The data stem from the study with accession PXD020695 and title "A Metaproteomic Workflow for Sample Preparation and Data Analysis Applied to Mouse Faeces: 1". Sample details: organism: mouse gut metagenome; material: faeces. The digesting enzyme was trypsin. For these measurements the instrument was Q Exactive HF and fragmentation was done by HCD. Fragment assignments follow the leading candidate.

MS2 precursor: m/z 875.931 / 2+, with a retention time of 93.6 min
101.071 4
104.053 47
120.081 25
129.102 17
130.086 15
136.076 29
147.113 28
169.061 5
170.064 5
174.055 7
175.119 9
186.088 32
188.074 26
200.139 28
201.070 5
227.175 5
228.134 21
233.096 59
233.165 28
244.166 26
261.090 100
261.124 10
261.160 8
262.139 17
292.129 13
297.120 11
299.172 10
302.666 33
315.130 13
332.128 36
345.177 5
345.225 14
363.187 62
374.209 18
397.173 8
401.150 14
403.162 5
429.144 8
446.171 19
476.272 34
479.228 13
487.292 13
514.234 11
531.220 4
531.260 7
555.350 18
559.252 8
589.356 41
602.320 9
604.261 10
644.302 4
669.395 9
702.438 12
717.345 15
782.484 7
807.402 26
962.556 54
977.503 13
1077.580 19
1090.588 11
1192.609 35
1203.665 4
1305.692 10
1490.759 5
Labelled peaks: 261.090 b2; 363.187 y3; 233.096 a2; 962.556 y8; 104.053 M immonium; 589.356 y5; 332.128 b3; 1192.609 y10; 476.272 y4; 186.088 int. AN; 136.076 Y immonium; 200.139 int. NL-28; 147.113 y1; 228.134 int. NL; 1077.580 y9; 446.171 b4; 374.209 int. PYI; 129.102 y1-18; 262.139 y2; 130.086 y1-17; 315.130 int. EAN; 487.292 int. PYIL; 702.438 y6; 297.120 int. EAN-18; 261.124 int. PY; 299.172 int. ANL; 1305.692 y11; 429.144 b4-17; 559.252 b5; 531.260 a5; 227.175 int. IL; 345.177 y3-18
Proposed peptide: MEANLDN[Deamidated]PYILITDK, probability 99%
PTMs: deamidation on N7 | Monoisotopic mass: 1749.8495 Da | Explained intensity: 68% | Bonds covered: 12 of 14 | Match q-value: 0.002 | Observed mass: 1749.847 Da